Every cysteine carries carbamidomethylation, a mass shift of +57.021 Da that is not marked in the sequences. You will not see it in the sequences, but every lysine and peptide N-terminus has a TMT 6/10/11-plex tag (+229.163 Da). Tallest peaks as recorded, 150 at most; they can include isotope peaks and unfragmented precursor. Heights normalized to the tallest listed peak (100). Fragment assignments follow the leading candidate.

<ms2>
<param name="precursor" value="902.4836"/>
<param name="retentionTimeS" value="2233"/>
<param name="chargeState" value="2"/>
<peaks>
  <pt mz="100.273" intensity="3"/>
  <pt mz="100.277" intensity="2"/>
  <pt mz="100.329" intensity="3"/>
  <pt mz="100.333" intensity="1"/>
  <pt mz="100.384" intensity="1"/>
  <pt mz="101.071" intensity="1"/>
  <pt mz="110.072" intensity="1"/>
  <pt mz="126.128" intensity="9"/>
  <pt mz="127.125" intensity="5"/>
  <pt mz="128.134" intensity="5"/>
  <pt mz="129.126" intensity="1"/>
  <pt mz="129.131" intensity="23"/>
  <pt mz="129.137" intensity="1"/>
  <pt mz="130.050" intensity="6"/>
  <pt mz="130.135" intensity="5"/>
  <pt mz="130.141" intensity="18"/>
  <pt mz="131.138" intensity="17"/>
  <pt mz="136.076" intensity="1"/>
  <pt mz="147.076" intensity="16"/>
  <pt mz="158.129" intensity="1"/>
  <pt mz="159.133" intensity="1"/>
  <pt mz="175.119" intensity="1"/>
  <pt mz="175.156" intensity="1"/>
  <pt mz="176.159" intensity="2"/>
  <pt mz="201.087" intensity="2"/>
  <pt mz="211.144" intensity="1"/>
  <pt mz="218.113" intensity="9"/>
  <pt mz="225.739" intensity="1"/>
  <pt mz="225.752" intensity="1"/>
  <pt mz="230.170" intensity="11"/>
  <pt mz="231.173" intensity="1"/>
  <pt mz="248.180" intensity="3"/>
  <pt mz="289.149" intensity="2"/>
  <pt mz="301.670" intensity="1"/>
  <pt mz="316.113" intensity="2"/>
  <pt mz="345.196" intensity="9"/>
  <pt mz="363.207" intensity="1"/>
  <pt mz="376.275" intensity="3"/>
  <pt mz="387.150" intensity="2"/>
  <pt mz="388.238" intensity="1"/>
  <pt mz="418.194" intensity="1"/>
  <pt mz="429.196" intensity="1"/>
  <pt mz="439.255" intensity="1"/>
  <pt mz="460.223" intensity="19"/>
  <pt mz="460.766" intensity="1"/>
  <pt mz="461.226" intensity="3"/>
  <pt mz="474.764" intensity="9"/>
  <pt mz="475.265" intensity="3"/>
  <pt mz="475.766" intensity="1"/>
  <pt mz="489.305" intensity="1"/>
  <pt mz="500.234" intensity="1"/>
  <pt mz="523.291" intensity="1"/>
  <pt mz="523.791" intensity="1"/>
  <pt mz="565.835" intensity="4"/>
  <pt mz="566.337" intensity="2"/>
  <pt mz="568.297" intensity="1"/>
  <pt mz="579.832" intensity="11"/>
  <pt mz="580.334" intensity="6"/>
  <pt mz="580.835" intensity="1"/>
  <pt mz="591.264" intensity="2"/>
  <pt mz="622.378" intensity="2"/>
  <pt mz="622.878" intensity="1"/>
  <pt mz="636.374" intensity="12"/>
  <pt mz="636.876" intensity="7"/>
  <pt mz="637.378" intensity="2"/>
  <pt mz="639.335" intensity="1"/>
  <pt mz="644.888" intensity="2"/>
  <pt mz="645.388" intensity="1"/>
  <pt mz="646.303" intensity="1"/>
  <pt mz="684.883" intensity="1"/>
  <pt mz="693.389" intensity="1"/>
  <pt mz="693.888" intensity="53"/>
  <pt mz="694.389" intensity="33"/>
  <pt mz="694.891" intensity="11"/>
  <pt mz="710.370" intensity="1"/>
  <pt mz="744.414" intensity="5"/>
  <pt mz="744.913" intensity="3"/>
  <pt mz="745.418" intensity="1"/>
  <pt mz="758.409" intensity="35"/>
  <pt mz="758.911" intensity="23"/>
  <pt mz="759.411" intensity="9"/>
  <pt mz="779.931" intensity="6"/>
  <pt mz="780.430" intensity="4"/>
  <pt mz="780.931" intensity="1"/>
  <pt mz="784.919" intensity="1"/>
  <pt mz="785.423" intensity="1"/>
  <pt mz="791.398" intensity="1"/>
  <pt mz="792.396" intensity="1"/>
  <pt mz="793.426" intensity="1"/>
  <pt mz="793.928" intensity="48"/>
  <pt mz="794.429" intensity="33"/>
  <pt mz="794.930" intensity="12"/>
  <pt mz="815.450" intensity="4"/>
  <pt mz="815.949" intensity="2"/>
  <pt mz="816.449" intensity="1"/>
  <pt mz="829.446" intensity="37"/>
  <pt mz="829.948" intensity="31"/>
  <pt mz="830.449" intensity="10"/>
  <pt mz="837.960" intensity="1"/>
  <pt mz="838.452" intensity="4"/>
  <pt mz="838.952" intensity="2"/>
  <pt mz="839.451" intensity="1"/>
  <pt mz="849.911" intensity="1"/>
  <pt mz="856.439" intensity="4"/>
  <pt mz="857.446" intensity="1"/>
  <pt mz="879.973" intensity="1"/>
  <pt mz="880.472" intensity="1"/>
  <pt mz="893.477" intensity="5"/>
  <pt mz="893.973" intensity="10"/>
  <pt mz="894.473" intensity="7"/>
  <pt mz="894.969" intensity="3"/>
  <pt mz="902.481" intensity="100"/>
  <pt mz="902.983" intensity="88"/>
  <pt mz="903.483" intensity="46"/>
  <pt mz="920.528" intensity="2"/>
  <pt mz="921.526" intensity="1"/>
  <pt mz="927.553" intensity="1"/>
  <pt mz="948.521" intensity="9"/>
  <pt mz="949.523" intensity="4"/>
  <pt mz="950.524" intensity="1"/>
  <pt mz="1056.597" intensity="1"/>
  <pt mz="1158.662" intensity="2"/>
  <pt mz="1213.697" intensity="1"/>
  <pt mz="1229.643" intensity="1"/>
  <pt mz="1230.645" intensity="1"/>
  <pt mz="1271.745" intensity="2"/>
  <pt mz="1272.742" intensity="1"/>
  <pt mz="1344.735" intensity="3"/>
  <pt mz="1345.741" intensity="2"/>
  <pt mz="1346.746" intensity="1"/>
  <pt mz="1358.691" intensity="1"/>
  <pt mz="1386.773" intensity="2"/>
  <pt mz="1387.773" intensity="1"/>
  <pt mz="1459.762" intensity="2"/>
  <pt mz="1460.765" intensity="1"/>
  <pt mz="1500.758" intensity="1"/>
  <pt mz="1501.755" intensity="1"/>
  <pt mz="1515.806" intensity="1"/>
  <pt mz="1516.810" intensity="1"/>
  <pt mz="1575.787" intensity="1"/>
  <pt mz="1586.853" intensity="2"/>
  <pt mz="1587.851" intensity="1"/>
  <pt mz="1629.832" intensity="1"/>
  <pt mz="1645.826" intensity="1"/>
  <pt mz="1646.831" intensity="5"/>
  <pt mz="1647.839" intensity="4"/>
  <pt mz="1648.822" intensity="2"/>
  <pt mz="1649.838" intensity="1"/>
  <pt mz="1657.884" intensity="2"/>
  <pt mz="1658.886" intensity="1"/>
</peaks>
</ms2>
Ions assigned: imm Q = 101.07; reporter ion = 126.13; reporter ion = 127.13; reporter ion = 128.13; reporter ion = 129.13; reporter ion = 129.13; reporter ion = 129.14; reporter ion = 130.14; reporter ion = 130.14; reporter ion = 131.14; y1 = 147.08; y2-NH3 = 201.09; PI internal = 211.14; y2 = 218.11; cleaved tag = 230.17; cleaved tag isotope = 231.17; y3 = 289.15; DEA internal = 316.11; b1 = 345.20; DEAA internal = 387.15; y4 = 418.19; LDEA internal = 429.20; PILD internal = 439.26; b2 = 460.22; b2 isotope = 461.23; MK internal = 489.31; PILDE internal = 568.30; b6^2+ = 579.83; b6^2+ isotope = 580.33; b6^2+ 2nd isotope = 580.84; b3 = 591.26; b7^2+ = 636.37; b7^2+ isotope = 636.88; b7^2+ 2nd isotope = 637.38; PILDEA internal = 639.34; y6 = 646.30; b8-H2O^2+ = 684.88; b8^2+ = 693.89; b8^2+ isotope = 694.39; b8^2+ 2nd isotope = 694.89; b9^2+ = 758.41; b9^2+ isotope = 758.91; b9^2+ 2nd isotope = 759.41; b10-H2O^2+ = 784.92; b10-H2O^2+ isotope = 785.42; b10^2+ = 793.93; b10^2+ isotope = 794.43; b10^2+ 2nd isotope = 794.93; b11^2+ = 829.45; b11^2+ isotope = 829.95; b11^2+ 2nd isotope = 830.45; y8 = 856.44; y8 isotope = 857.45; prec-H2O^2+ = 893.48; prec-NH3^2+ = 893.97; prec-NH3^2+ isotope = 894.47; prec-NH3^2+ 2nd isotope = 894.97; prec^2+ = 902.48; prec^2+ isotope = 902.98; prec^2+ 2nd isotope = 903.48; a4 = 920.53; a4 isotope = 921.53; b4 = 948.52; b4 isotope = 949.52; b4 2nd isotope = 950.52; b6 = 1158.66; y9 = 1213.70; b7 = 1271.75; b7 isotope = 1272.74; y10 = 1344.74; y10 isotope = 1345.74; y10 2nd isotope = 1346.75; b8 = 1386.77; b8 isotope = 1387.77; y11 = 1459.76; y11 isotope = 1460.77; b9 = 1515.81; b9 isotope = 1516.81; b10 = 1586.85; b10 isotope = 1587.85; b11 = 1657.88; b11 isotope = 1658.89
Possible identities: {"DDMKPILDEAAQ": "99%"}
Theoretical neutral mass: 1802.9490 Da
Mass error: +2.0 ppm
Backbone bonds with an ion: 10 of 11

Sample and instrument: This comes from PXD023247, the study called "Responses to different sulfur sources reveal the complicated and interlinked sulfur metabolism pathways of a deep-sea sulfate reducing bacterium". The specimen is from Oceanidesulfovibrio marinus. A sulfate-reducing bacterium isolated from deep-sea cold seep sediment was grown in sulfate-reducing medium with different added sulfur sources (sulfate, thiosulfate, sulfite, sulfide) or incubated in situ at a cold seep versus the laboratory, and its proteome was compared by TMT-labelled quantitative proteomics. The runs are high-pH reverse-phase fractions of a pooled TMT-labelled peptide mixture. Conditions of this sample: run type: fraction series; strain: CS1; material: cells. Enzyme used for proteolysis: trypsin. The peptide ions were fragmented by HCD; the mass spectrometer was Q Exactive Plus.